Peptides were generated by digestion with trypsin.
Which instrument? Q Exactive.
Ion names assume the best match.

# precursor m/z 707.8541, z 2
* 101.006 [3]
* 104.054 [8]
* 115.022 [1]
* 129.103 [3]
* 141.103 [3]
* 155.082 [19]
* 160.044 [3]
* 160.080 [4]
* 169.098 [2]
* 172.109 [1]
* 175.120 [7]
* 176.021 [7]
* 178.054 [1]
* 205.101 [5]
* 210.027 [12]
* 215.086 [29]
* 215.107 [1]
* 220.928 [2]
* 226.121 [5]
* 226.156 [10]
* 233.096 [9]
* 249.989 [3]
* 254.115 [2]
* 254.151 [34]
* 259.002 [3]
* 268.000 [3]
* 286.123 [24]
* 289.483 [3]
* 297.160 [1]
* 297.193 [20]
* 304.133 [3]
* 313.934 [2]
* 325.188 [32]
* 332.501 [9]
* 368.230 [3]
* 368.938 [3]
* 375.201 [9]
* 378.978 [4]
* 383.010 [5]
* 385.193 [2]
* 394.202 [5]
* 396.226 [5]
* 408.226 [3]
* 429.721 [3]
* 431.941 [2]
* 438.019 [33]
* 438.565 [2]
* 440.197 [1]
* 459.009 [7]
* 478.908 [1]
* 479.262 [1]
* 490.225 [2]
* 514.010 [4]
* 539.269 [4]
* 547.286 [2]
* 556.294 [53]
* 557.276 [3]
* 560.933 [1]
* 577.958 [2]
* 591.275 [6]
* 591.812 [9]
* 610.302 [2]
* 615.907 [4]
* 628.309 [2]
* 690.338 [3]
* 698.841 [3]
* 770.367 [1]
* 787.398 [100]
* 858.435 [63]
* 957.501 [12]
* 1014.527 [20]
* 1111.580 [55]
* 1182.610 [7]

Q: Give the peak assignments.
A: 175.120 y1 +R; 375.201 y3 +AE; 490.225 y4 +D; 591.275 y5 +T; 690.338 y6 +V; 787.398 y7 +P; 394.202 y7++; 858.435 y8 +A; 429.721 y8++; 957.501 y9 +V; 479.262 y9++; 1014.527 y10 +G; 1111.580 y11 +P; 556.294 y11++; 1182.610 y12 +A; 591.812 y12++; 233.096 b2 +MT; 304.133 b3 +A; 557.276 b6 +PGV; 628.309 b7 +A; 770.367 y7-NH3; 385.193 y7-H2O++; 547.286 y11-H2O++; 215.086 b2-H2O; 286.123 b3-H2O; 440.197 b5-H2O; 539.269 b6-H2O; 610.302 b7-H2O; 205.101 a2; 141.103 AP-CO internal; 155.082 PG internal; 169.098 AP internal; 226.121 APG internal; 254.151 PGV internal; 325.188 APGV internal; 104.054 imm. M

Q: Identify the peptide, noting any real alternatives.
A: MTAPGVAPVTDAER
Match probability: 99%

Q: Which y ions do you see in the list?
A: y1, y3, y4, y5, y6, y7, y8, y9, y10, y11 and y12.